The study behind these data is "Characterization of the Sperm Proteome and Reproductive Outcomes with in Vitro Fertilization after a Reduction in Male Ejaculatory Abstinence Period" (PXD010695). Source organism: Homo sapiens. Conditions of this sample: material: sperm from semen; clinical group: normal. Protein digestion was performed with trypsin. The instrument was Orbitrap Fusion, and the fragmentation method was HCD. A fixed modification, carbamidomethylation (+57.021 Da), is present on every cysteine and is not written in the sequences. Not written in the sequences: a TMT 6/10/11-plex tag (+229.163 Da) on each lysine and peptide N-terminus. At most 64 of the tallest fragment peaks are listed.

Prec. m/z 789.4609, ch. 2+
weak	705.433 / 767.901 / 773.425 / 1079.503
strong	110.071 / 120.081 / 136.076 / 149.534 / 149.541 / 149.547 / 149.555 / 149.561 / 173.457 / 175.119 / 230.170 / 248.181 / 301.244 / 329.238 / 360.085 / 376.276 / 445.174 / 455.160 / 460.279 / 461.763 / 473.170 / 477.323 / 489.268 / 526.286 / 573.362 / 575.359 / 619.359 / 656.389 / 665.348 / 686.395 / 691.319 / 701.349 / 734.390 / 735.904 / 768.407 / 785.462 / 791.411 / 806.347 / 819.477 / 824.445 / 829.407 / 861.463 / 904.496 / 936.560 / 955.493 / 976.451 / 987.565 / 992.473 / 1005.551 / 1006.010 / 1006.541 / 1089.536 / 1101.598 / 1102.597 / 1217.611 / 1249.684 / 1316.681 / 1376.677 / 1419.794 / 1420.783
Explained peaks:
- y1, 376.276
- y2, 477.323
- y4, 705.433
- y5, 819.477
- y6, 1005.551
- y8, 1249.684
- b1, 329.238
- b2, 460.279
- b3, 573.362
- b7, 1101.598
- a1, 301.244
- intact tag, 230.170
- b7 M+1, 1102.597
Best candidate: VMIWNLDTK - secure, 99%
Calculated mass: 1576.9053 Da
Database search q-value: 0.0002
Source protein: Coronin-2A (CORO2A, Q92828)
Species: Homo sapiens
Neutral mass: 1576.907 Da
Stretches of unproven order: L6-D7